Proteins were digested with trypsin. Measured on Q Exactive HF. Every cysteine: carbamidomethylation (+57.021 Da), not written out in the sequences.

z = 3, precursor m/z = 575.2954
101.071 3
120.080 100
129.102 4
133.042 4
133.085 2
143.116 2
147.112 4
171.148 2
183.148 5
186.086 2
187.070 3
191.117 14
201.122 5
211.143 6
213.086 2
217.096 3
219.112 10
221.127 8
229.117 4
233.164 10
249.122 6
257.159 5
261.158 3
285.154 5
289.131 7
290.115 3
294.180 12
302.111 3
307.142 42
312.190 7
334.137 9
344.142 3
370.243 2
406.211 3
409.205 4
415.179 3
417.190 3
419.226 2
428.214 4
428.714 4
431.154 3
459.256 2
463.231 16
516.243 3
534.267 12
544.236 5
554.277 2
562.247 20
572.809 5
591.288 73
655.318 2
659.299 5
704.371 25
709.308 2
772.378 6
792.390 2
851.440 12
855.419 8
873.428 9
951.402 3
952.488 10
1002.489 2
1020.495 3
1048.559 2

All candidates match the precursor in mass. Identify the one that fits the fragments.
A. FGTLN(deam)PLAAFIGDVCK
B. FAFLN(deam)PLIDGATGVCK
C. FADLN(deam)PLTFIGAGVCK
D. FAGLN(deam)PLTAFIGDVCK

The answer is C. b and y ions matched to peaks: 4 for A, 5 for B, 16 for C and 4 for D.

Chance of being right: 0.98
Annotation: 147.112 y1, 307.142 y2, 406.211 y3, 463.231 y4, 534.267 y5, 591.288 y6, 704.371 y7, 851.440 y8, 952.488 y9, 219.112 b2, 334.137 b3, 562.247 b5, 659.299 b6, 772.378 b7, 873.428 b8, 1020.495 b9, 129.102 y1-18, 289.131 y2-18, 290.115 y2-17, 572.809 y11-18^2+, 544.236 b5-18, 855.419 b8-18, 1002.489 b9-18, 191.117 a2, 183.148 int(PL-28), 186.086 int(GAG), 187.070 int(AD), 201.122 int(DL-28), 211.143 int(PL), 213.086 int(N(deam)P), 221.127 int(TF-28), 229.117 int(DL), 233.164 int(FI-28), 249.122 int(TF), 261.158 int(FI), 285.154 int(GAGV), 294.180 int(PLT-18), 312.190 int(PLT), 344.142 int(DLN(deam)), 415.179 int(ADLN(deam)), 419.226 int(TFIG), 459.256 int(PLTF), 120.080 imm(F), 133.042 imm(C(cam))